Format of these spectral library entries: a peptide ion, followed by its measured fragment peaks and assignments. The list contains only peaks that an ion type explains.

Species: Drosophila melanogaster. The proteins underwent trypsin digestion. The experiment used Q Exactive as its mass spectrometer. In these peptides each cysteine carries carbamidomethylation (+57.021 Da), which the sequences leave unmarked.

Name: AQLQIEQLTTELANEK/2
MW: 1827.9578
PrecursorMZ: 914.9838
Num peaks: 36
129.102 18 y_1-H2O
130.086 9 y_1-NH3
147.112 15 y_1
183.076 23 b_2-NH3
200.102 100 b_2
214.155 10 int QL-CO
240.097 24 int EQ-H2O
242.149 39 int QL
258.107 38 int EQ
258.144 10 y_2-H2O
276.155 18 y_2
313.186 49 b_3
353.180 12 int QIE-H2O
355.232 10 int LQI
371.192 9 int QIE
390.197 19 y_3
424.220 9 b_4-NH3
441.245 28 b_4
461.233 28 y_4
484.275 9 int LQIE
554.328 15 b_5
574.318 26 y_5
703.363 15 y_6
749.888 9 y_13-H2O++
804.410 20 y_7
905.454 58 y_8
1018.538 35 y_9
1129.562 20 y_10-NH3
1146.600 34 y_10
1257.627 15 y_11-H2O
1275.641 90 y_11
1371.696 8 y_12-NH3
1388.724 66 y_12
1499.766 15 y_13-NH3
1516.785 21 y_13
1629.877 17 y_14
Reliability: 99%